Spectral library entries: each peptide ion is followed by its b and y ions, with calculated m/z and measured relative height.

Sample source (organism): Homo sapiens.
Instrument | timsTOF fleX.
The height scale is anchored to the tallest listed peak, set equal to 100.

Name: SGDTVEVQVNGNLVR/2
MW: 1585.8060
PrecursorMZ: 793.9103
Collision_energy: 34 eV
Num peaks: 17
260.0877 84 b3
274.1874 84 y2
361.1354 81 b4
460.2038 58 b5
501.3144 44 y4
558.3358 57 y5
589.2464 85 b6
672.3787 100 y6
688.3148 90 b7
771.4471 52 y7
816.3734 44 b8
899.5057 97 y8
915.4418 51 b9
998.5742 53 y9
1127.6167 61 y10
1226.6852 40 y11
1313.6332 39 b13

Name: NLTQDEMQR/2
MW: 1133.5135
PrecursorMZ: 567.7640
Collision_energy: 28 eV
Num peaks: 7
434.2180 85 y3
563.2606 71 y4
572.2675 62 b5
678.2875 65 y5
806.3461 64 y6
907.3938 100 y7
960.4091 29 b8

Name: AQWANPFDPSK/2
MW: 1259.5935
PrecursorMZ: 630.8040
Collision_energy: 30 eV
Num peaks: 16
200.1030 54 b2
331.1976 78 y3
386.1823 25 b3
446.2245 34 y4
457.2194 5 b4
571.2623 35 b5
593.2930 32 y5
668.3151 25 b6
690.3457 100 y6
804.3887 77 y7
815.3835 14 b7
875.4258 57 y8
930.4105 24 b8
1027.4633 31 b9
1061.5051 57 y9
1189.5636 7 y10

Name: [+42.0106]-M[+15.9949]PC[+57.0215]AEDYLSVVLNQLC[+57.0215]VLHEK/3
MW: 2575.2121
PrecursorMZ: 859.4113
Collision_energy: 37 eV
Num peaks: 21
313.1870 56 y5(2+)
413.2143 90 y3
447.1367 75 b3
518.1738 79 b4
526.2984 67 y4
762.2433 59 b6
769.9216 62 y13(2+)
785.3975 100 y6
898.4815 45 y7
925.3066 66 b7
1026.5400 23 y8
1030.0300 77 y17(2+)
1038.3907 49 b8
1065.5486 94 y18(2+)
1140.5830 51 y9
1145.5640 52 y19(2+)
1151.0393 23 b19(2+)
1194.0903 74 y20(2+)
1253.6671 56 y10
1323.5596 56 b11
1352.7355 37 y11

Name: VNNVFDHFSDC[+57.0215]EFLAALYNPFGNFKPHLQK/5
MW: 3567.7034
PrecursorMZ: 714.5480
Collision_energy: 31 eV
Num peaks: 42
214.1186 24 b2
328.1615 15 b3
388.2554 24 y3
413.6957 22 b7(2+)
427.2299 12 b4
525.3143 5 y4
534.8011 17 y9(2+)
574.2984 15 b5
588.2595 47 b10(2+)
608.3353 20 y10(2+)
622.3671 70 y5
656.8617 100 y11(2+)
668.2748 38 b11(2+)
689.3253 17 b6
713.8831 93 y12(2+)
732.7961 54 b12(2+)
750.4621 8 y6
795.4148 54 y13(2+)
806.3303 51 b13(2+)
826.3842 5 b7
851.9568 36 y14(2+)
862.8723 17 b14(2+)
887.4754 50 y15(2+)
897.5305 13 y7
898.3909 58 b15(2+)
922.9940 54 y16(2+)
933.9094 44 b16(2+)
973.4526 6 b8
979.5359 19 y17(2+)
990.4515 19 b17(2+)
1011.5734 3 y8
1053.0702 13 y18(2+)
1060.4846 10 b9
1068.5948 31 y9
1071.9832 12 b18(2+)
1175.5116 20 b10
1177.5310 17 b20(2+)
1197.6068 16 y20(2+)
1215.6633 7 y10
1312.7161 6 y11
1464.5848 9 b12
1611.6533 23 b13

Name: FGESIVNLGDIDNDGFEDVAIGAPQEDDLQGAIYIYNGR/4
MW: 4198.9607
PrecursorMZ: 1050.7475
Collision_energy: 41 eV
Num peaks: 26
346.1833 49 y3
421.1718 100 b4
509.2467 28 y4
534.2559 50 b5
622.3307 45 y5
633.3243 23 b6
747.3672 27 b7
785.3940 56 y6
860.4512 76 b8
877.9208 40 y15(2+)
898.4781 39 y7
917.4727 21 b9
926.4472 71 y16(2+)
961.9658 75 y17(2+)
969.5153 30 y8
990.4765 81 y18(2+)
1026.5367 35 y9
1032.4996 6 b10
1047.0186 66 y19(2+)
1082.5371 63 y20(2+)
1132.0713 36 y21(2+)
1145.5837 25 b11
1154.5953 27 y10
1260.6107 24 b12
1267.6793 26 y11
1497.7333 23 y13